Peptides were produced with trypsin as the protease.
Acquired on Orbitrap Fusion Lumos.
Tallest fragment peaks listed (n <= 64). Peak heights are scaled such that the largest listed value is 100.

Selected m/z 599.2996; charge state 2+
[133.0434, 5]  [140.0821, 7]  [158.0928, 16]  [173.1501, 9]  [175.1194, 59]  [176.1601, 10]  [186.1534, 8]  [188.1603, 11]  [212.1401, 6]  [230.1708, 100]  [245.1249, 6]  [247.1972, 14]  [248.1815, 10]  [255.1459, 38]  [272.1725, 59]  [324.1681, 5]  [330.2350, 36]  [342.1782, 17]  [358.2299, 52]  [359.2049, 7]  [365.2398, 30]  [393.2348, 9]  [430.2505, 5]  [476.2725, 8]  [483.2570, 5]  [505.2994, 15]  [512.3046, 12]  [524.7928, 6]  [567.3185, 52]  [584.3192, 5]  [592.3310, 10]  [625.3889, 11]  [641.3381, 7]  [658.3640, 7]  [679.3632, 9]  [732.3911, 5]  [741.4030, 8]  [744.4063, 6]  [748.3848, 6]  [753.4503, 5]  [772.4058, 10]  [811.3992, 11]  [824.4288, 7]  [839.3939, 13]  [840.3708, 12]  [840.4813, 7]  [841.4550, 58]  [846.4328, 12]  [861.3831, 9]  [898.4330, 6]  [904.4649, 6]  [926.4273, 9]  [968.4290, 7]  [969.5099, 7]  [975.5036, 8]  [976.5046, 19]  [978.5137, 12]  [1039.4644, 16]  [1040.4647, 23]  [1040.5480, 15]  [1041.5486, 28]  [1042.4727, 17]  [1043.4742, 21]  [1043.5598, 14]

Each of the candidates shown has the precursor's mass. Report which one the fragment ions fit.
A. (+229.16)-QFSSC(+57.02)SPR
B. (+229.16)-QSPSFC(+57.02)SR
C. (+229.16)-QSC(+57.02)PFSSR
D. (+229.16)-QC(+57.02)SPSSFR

Best fit: A
The matched b and y ions number 10 for A, 3 for B, 3 for C and 3 for D.

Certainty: confident
Explained peaks: 230.1708 [intact tag] | 175.1194 [y1] | 272.1725 [y2] | 358.2299 [b1] | 255.1459 [y2-NH3] | 330.2350 [a1] | 342.1782 [y3-NH3] | 158.0928 [y1-NH3] | 505.2994 [b2] | 839.3939 [b5] | 840.3708 [y7] | 811.3992 [a5] | 592.3310 [b3] | 679.3632 [b4] | 926.4273 [b6] | 359.2049 [y3] | 898.4330 [a6] | 133.0434 [Imm-C(cam)]
Looks chimeric with: (+229.16)-QPGIQSPSR (2+, m/z 599.84): 512.3046 [b3] | 625.3889 [b4] | 744.4063 [y7] | 753.4503 [b5] | 840.4813 [b6] | 841.4550 [y8]